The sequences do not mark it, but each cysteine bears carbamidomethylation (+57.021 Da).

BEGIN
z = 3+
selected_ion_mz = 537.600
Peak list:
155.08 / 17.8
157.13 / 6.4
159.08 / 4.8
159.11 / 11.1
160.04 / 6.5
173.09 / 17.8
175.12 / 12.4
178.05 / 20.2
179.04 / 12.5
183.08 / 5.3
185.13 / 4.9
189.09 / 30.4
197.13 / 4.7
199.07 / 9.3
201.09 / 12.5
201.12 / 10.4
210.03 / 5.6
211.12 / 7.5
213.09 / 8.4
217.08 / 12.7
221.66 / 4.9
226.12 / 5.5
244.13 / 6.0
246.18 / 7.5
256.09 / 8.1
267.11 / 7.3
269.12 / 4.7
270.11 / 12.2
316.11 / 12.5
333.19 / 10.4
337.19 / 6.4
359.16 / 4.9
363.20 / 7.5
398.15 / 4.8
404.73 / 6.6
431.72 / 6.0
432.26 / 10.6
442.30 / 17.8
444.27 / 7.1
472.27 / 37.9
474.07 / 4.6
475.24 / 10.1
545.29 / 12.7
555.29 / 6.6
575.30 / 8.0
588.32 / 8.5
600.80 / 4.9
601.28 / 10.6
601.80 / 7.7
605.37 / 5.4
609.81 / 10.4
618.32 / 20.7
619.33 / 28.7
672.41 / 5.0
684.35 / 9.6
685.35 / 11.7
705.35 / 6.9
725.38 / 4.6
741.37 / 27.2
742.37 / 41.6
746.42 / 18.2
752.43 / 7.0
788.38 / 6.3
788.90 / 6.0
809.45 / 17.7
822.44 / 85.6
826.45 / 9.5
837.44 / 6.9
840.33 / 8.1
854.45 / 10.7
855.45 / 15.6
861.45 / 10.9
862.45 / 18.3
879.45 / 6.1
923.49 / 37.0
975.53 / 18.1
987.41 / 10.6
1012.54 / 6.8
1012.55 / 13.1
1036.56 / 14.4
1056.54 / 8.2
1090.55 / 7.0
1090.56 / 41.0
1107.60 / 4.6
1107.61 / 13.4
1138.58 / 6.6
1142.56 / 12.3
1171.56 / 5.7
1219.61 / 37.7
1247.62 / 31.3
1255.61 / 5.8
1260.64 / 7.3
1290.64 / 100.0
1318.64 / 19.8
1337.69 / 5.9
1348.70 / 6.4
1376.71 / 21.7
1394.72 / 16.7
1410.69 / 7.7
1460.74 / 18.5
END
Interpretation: DTGTEALTPHIWNR (confidence 99%)
Chemical formula: C70H107N21O23; Explained intensity: 28%; Bonds covered: 10 of 13; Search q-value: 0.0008; Source protein: Protein PRRC2A (PRRC2A, P48634); Location: 1600-1613; Organism: Homo sapiens; Measured neutral mass: 1609.778 Da; Residues whose order the peaks leave open: D1-T2, T4-E5, W12-N13
What each peak is:
- 175.12: y1
- 475.24: y3
- 588.32: y4
- 725.38: y5
- 363.20: y5^2
- 822.44: y6
- 923.49: y7
- 1036.56: y8
- 1107.60: y9
- 1337.69: y11
- 1394.72: y12
- 217.08: b2
- 1090.56: y9-17
- 1219.61: y10-17
- 609.81: y10-18^2
- 1376.71: y12-18
- 199.07: b2-18
- 256.09: b3-18
- 189.09: a2
- 359.16: internal-GTEA

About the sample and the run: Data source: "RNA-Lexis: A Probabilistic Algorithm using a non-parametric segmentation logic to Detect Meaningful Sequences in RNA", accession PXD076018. The biological source of the sample is Homo sapiens. Digestion enzyme: trypsin. The mass spectrometer was Orbitrap Exploris 480. Fragments with a clear isotope pattern were recalculated as singly charged ions.